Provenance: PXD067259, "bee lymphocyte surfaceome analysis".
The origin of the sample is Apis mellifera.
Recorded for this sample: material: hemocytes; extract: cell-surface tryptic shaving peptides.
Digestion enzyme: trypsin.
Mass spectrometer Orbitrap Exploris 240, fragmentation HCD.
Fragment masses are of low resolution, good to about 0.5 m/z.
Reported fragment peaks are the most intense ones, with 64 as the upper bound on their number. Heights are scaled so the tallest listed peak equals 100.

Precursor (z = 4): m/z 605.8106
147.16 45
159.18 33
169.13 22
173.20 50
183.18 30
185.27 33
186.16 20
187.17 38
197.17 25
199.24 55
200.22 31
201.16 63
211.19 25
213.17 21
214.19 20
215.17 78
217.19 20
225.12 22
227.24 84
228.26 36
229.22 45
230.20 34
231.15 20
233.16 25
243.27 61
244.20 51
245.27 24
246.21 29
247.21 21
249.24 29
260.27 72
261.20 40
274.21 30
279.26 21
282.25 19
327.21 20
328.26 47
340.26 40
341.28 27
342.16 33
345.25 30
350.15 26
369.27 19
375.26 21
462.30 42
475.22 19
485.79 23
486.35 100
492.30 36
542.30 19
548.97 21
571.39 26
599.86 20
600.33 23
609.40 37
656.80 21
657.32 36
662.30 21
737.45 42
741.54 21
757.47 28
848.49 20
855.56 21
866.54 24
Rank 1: ILNLHHNQIDNIEEGAFSDLK (99%)
Modifications: none; Elemental formula: C106H166N30O35; Error: +0.0 ppm; Share of listed intensity explained: 26%; From protein: Insulin-like growth factor-binding protein complex acid labile subunit (LOC100577163, A0A7M7M5Q4); Residues: 294-314; Taxon: Apis mellifera
Identified fragments: {"147.16": "y1", "199.24": "a2", "227.24": "b2", "260.27": "y2", "369.27": "y7²⁺", "375.26": "y3", "462.30": "y4", "485.79": "b8²⁺", "542.30": "b9²⁺", "599.86": "b10²⁺", "609.40": "y5", "657.32": "b11²⁺", "737.45": "y7", "848.49": "y8-H2O", "866.54": "y8"}